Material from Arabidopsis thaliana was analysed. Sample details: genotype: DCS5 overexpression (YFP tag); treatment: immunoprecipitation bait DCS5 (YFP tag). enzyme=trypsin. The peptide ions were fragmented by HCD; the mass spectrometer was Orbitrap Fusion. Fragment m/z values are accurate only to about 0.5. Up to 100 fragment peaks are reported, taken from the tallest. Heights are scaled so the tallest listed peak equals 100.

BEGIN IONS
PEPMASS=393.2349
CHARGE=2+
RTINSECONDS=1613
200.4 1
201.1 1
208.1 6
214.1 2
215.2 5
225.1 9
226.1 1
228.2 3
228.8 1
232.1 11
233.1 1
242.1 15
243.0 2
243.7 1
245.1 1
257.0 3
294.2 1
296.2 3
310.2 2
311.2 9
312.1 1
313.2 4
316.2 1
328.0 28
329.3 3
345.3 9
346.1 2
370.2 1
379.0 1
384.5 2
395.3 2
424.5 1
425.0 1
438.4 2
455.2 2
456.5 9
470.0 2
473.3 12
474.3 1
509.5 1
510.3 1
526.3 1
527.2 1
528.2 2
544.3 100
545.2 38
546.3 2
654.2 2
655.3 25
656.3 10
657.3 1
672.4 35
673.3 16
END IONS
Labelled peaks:
215.2  y2-NH3
225.1  b2-NH3
232.1  y2
242.1  b2
296.2  b3-NH3
313.2  b3
345.3  y3
473.3  y4
474.3  y4 M+1
544.3  y5
545.2  y5 M+1
655.3  y6-NH3
656.3  y6-NH3 M+1
672.4  y6
673.3  y6 M+1
Putative peptide: IQAQLGR
P(correct): 99%
Modifications: none; Chemical formula: C33H60N12O10; Calculated monoisotopic mass: 784.4555 Da; Mass error: -0.4 ppm; Explained intensity: 73%; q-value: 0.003; Observed mass: 784.455 Da